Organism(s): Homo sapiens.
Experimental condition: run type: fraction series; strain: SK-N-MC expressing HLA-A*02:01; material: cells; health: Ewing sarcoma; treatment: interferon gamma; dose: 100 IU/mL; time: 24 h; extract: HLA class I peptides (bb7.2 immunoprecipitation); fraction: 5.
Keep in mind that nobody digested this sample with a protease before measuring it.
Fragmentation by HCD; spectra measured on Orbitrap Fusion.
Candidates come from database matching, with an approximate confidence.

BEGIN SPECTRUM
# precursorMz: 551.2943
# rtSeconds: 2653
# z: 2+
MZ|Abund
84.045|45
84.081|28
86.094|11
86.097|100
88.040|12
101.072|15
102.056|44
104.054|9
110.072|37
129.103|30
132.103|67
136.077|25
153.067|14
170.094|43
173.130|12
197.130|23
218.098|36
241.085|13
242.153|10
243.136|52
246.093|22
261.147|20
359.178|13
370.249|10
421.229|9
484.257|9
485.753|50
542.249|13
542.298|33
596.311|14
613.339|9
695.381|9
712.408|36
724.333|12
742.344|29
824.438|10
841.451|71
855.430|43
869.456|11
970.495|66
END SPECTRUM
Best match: KIQENVEEL
Posterior probability: 0.99
Modified residues: none | Molecular formula: C47H80N12O18 | Calculated monoisotopic mass: 1100.5714 Da | Mass error: +2.4 ppm | Source protein: Limbin (EVC2, Q86UK5) | Protein positions: 568-576 | Stretches of unproven order: K1-Q3, E4-N5
Assigned peaks: 132.103 y(1) +L | 261.147 y(2) +E | 370.249 b(3) +KIQ | 613.339 b(5) +EN | 712.408 b(6) +V | 841.451 b(7) +E | 421.229 b(7)²⁺ | 970.495 b(8) +E | 485.753 b(8)²⁺ | 243.136 y(2)-H2O | 596.311 b(5)-NH3 | 695.381 b(6)-NH3 | 542.298 precursor-H2O²⁺ | 242.153 int(IQ) | 84.045 imm(E-H2O) | 84.081 imm(K-NH3) | 86.097 imm(L/I) | 101.072 imm(Q) | 102.056 imm(E)